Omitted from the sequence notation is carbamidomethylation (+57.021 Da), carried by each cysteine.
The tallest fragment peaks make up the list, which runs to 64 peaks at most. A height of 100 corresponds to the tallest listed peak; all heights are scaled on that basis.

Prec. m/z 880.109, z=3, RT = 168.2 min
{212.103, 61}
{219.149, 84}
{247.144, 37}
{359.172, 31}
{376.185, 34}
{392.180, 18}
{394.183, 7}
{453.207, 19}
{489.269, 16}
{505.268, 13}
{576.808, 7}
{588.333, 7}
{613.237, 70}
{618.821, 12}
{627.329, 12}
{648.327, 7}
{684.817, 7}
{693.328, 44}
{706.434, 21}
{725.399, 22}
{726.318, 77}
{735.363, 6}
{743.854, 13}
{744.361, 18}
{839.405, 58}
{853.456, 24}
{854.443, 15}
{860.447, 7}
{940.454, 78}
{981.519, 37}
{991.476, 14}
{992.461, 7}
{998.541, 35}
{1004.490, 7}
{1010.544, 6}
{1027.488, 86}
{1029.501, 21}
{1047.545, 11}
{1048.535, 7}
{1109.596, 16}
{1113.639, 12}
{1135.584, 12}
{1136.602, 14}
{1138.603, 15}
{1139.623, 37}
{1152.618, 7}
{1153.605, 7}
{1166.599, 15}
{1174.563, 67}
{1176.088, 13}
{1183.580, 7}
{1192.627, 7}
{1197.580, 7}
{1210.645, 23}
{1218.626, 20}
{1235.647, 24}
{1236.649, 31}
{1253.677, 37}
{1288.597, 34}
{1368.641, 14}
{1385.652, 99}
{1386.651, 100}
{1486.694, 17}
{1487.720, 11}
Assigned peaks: y3 = 453.207, y4 = 613.237, y5 = 726.318, y6 = 839.405, y7 = 940.454, y8 = 1027.488, y9 = 1174.563, y10 = 1288.597, y11 = 1385.652, y11++ = 693.328, y12 = 1486.694, y12++ = 743.854, b2 = 247.144, b3 = 376.185, b4 = 489.269, b5 = 588.333, b6 = 725.399, b7 = 853.456, b8 = 981.519, b9 = 1152.618, b9++ = 576.808, b10 = 1253.677, b10++ = 627.329, y11-NH3 = 1368.641, y11-NH3++ = 684.817, b9-NH3 = 1135.584, b10-H2O = 1235.647, b10-NH3 = 1236.649, b10-NH3++ = 618.821, a2 = 219.149, int(PN) = 212.103, int(PNF) = 359.172, int(HQQ) = 394.183, y12++ isotope = 744.361, y11 isotope = 1386.651
Proposed sequence: FVELVHQQK(carb)TPNFSTLLCYDR - very high
Chemical formula: C118H180N32O35S | Calculated monoisotopic mass: 2637.3010 Da | Explained intensity: 76% | Cleavages seen: 17 of 20 | Protein match: THO complex subunit 2 (THOC2, Q8NI27) | Protein's organism: Homo sapiens | Observed mass: 2637.305 Da

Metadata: Derived from Homo sapiens. Experimental condition: strain: LoVo. Digestion: trypsin. Which fragmentation method? HCD.